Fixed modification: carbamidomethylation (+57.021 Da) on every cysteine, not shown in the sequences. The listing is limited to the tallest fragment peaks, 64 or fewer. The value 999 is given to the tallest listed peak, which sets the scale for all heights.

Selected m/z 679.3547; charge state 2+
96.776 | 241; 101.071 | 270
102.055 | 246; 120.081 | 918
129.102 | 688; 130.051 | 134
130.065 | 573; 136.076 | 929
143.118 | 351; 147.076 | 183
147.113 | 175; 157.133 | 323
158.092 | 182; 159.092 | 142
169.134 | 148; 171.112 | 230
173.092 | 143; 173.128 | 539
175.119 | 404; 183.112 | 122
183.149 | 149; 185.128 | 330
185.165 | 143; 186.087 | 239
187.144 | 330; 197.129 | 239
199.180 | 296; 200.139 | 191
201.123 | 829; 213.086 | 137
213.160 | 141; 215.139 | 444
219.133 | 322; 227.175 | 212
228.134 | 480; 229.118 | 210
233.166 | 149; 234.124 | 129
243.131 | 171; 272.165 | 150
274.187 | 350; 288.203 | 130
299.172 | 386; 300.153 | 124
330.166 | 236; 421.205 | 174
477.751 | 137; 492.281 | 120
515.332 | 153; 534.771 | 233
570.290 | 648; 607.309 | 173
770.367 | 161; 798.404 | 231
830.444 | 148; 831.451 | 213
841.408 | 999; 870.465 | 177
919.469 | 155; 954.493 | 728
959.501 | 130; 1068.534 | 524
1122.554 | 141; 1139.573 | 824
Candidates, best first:
1. KSYLDYAINALS (very high, 99%)
Mods: none | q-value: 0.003 | Observed mass: 1356.695 Da | Order taken from the database: K1-L4, L11-S12
Fragment assignments: 136.076 is immonium Y, 201.123 is y2-H2O, 219.133 is y2, 299.172 is internal-AIN, 421.205 is b7²⁺, 477.751 is b8²⁺, 492.281 is b4, 534.771 is b9²⁺, 570.290 is b10²⁺, 607.309 is b5, 770.367 is b6, 841.408 is b7, 954.493 is b8, 1068.534 is b9, 1122.554 is b10-NH3, 1139.573 is b10

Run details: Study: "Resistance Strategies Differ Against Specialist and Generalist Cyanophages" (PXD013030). Sample details: organism: Synechococcus; treatment: cyanophage infection. Proteolytic enzyme: trypsin. The instrument was Q Exactive, and the fragmentation method was HCD.